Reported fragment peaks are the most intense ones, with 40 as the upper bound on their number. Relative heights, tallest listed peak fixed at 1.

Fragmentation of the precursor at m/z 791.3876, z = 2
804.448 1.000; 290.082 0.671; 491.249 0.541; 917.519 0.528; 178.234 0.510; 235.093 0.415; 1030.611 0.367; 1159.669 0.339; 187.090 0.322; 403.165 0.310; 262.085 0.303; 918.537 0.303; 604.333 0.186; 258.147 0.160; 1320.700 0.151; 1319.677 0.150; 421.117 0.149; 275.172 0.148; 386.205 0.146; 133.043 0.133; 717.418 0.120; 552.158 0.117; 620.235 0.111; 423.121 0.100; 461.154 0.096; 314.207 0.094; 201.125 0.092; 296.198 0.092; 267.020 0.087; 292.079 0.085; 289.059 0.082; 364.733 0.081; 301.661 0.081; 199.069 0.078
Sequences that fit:
* MMC(+57.02)ELISLISEQK 0.99
PTMs: carbamidomethylation on C3; Calculated monoisotopic mass: 1580.7612 Da; Share of listed intensity explained: 75%; Backbone bonds with an ion: 9 of 12; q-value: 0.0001; Neutral mass: 1580.761 Da; Order not shown by the fragments: S10-E11, Q12-K13
Labelled peaks: 804.448 = y7, 290.082 = int C(+57.02)E, 491.249 = y4, 917.519 = y8, 235.093 = a2, 1030.611 = y9, 1159.669 = y10, 403.165 = int C(+57.02)EL, 262.085 = int C(+57.02)E-CO, 604.333 = y5, 258.147 = y2-NH3, 1319.677 = y11, 275.172 = y2, 386.205 = y3-H2O, 133.043 = Imm-C(cam), 717.418 = y6, 552.158 = b4, 423.121 = b3, 314.207 = int LIS, 201.125 = int IS, 296.198 = int LIS-H2O, 292.079 = int MC(+57.02)

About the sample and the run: Species listed for the study: Spodoptera frugiperda and Trichoplusia ni. Sample conditions: strain: High Five; material: cells; extract: tryptic peptides, high pH reversed-phase prefractionated; method: MaxQuant Andromeda peak list, HCD FTMS. The protease used was trypsin. Multiply charged fragments may be listed at their singly charged m/z, since the data were charge-deconvoluted.